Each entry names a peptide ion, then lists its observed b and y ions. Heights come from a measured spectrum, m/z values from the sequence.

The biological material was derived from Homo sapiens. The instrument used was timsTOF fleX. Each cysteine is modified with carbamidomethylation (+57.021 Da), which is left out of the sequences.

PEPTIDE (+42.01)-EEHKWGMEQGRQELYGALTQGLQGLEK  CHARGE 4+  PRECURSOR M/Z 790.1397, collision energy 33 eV
487.269 0.539 "y9++"
543.811 0.804 "y10++"
574.320 0.647 "y5"
607.841 0.961 "y12++"
687.404 0.490 "y6"
689.372 0.608 "y13++"
752.336 0.108 "b5"
972.439 1.000 "b15++"
973.531 0.559 "y9"
1036.468 0.941 "b17++"
1086.615 0.186 "y10"
1093.010 0.382 "b18++"
1214.674 0.255 "y12"

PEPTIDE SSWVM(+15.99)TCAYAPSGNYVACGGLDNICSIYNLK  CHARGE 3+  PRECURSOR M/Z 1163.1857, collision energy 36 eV
260.197 0.468 "y2"
374.240 0.449 "y3"
460.219 0.532 "b4"
537.303 0.477 "y4"
607.254 0.560 "b5"
650.387 0.330 "y5"
676.848 0.679 "y11++"
705.358 0.707 "y12++"
708.302 0.092 "b6"
733.869 0.440 "y13++"
737.419 0.367 "y6"
813.884 0.624 "y14++"
849.403 1.000 "y15++"
868.333 0.358 "b7"
897.450 0.633 "y7"
898.937 0.725 "y16++"
939.370 0.413 "b8"
980.469 0.266 "y17++"
1066.001 0.486 "y19++"
1102.433 0.468 "b9"
1109.517 0.092 "y20++"
1124.577 0.229 "y9"
1158.043 0.449 "y21++"
1173.470 0.615 "b10"
1193.562 0.615 "y22++"
1239.604 0.542 "y10"
1275.094 0.358 "y23++"
1310.612 0.211 "y24++"
1441.151 0.257 "y26++"
1466.731 0.642 "y13"
1514.669 0.413 "y27++"

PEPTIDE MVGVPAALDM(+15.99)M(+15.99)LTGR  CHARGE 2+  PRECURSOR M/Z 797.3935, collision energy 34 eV
231.116 0.531 "b2"
288.138 1.000 "b3"
387.206 0.735 "b4"
446.272 0.367 "y4"
484.259 0.755 "b5"
555.296 0.235 "b6"
593.308 0.408 "y5"
626.333 0.602 "b7"
739.417 0.133 "b8"
855.370 0.357 "y7"
968.454 0.255 "y8"
1039.491 0.388 "y9"
1207.581 0.775 "y11"
1363.671 0.316 "y13"

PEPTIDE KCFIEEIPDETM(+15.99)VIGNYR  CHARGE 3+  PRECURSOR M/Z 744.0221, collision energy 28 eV
434.721 0.528 "y7++"
452.225 0.464 "y3"
485.245 0.536 "y8++"
509.247 0.592 "y4"
509.257 0.880 "b8++"
549.285 0.296 "b4"
622.331 0.672 "y5"
655.806 1.000 "y11++"
678.328 0.368 "b5"
681.816 0.488 "b11++"
712.348 0.424 "y12++"
721.399 0.592 "y6"
755.334 0.584 "b12++"
804.868 0.768 "b13++"
807.371 0.488 "b6"
841.391 0.448 "y14++"
861.410 0.472 "b14++"
868.435 0.288 "y7"
889.921 0.376 "b15++"
920.455 0.536 "b7"
946.942 0.512 "b16++"
969.482 0.312 "y8"
971.467 0.232 "y16++"
1132.534 0.256 "b9"
1261.577 0.216 "b10"
1310.604 0.736 "y11"
1362.625 0.160 "b11"

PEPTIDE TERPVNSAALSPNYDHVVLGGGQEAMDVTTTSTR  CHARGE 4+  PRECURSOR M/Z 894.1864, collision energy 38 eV
363.199 0.219 "y3"
392.701 0.516 "b7++"
464.246 0.156 "y4"
506.242 0.492 "y9++"
520.280 0.445 "b10++"
563.796 0.586 "b11++"
565.294 0.469 "y5"
583.320 0.367 "b5"
606.282 0.523 "y11++"
612.323 0.422 "b12++"
666.342 1.000 "y6"
697.363 0.500 "b6"
727.333 0.586 "y14++"
765.410 0.188 "y7"
784.395 0.219 "b7"
855.432 0.492 "b8"
880.437 0.953 "y8"
926.453 0.531 "b17++"
926.469 0.414 "b9"
975.987 0.391 "b18++"
1011.478 0.445 "y9"
1032.529 0.711 "b19++"
1039.553 0.289 "b10"
1082.515 0.367 "y10"
1089.551 0.242 "b21++"
1118.061 0.461 "b22++"
1126.585 0.383 "b11"
1176.050 0.539 "y22++"
1182.091 0.352 "b23++"
1211.557 0.172 "y11"
1282.130 0.633 "b25++"
1347.651 0.555 "b26++"
1395.672 0.070 "y27++"
1453.659 0.289 "y14"

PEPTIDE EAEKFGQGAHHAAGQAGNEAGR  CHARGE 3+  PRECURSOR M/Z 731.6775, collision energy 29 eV
303.178 0.658 "y3"
528.249 0.877 "b10++"
596.778 1.000 "b11++"
603.284 0.918 "y6"
667.815 0.630 "b13++"
674.322 0.726 "y7"
790.373 0.479 "b7"
802.380 0.548 "y8"
868.404 0.740 "y18++"
930.439 0.123 "y10"
1001.476 0.781 "y11"

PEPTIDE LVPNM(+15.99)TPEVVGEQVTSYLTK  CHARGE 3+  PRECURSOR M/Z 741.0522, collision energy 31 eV
361.245 0.242 "y3"
524.308 0.316 "y4"
563.293 0.748 "y10++"
612.827 1.000 "y11++"
662.361 0.516 "y12++"
672.339 0.811 "b6"
712.388 0.389 "y6"
811.456 0.200 "y7"
898.434 0.358 "b8"
899.451 0.411 "y16++"
939.515 0.779 "y8"
997.502 0.326 "b9"
1068.557 0.400 "y9"
1096.571 0.484 "b10"
1125.579 1.000 "y10"
1224.647 0.474 "y11"

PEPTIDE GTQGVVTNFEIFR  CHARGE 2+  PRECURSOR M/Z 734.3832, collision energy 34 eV
287.135 0.581 "b3"
322.187 0.311 "y2"
344.156 0.642 "b4"
435.271 0.284 "y3"
443.225 0.892 "b5"
542.293 0.446 "b6"
564.314 0.554 "y4"
643.341 0.142 "b7"
711.382 0.372 "y5"
825.425 0.230 "y6"
904.452 0.061 "b9"
926.473 0.993 "y7"
1025.542 1.000 "y8"
1033.495 0.068 "b10"
1124.610 0.270 "y9"
1146.579 0.128 "b11"
1181.631 0.068 "y10"

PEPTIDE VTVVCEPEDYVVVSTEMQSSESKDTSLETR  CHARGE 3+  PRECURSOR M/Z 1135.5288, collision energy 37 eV
399.260 0.357 "b4"
559.291 0.600 "b5"
688.333 0.514 "b6"
706.373 0.129 "y6"
785.386 0.300 "b7"
1007.965 0.714 "y18++"
1359.127 0.757 "y24++"
1423.648 1.000 "y25++"
1467.692 0.129 "y13"
1503.663 0.757 "y26++"
1553.197 0.471 "y27++"